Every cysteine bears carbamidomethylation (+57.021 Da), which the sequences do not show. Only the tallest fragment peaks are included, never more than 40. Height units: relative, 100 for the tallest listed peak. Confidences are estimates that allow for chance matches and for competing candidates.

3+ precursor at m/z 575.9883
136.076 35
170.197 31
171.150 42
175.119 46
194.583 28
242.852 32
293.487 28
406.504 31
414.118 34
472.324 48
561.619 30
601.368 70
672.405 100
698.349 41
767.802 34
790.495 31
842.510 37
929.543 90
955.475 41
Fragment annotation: 175.119 y1 +R | 472.324 y4 +AIL | 601.368 y5 +E | 672.405 y6 +A | 842.510 y8 +AV | 929.543 y9 +S | 698.349 b7 | 171.150 a2
Peptide matches:
* VVGQDQAVSAVAEAILR (very high, 99%)
Modified residues: none | Elemental formula: C74H128N22O25 | Mass error: +0.6 ppm | Share of listed intensity explained: 57% | Neutral mass: 1724.943 Da

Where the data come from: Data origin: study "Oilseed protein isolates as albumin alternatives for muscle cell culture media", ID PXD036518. Recorded for this sample: organism: Brassica napus; material: rapeseed protein isolate; extract: alkaline extraction, acid precipitation, soluble at pH 7.2, ultrafiltration 3 kDa. The protein sample was treated with trypsin for digestion. For these measurements the instrument was Orbitrap Exploris 480 and fragmentation was done by HCD.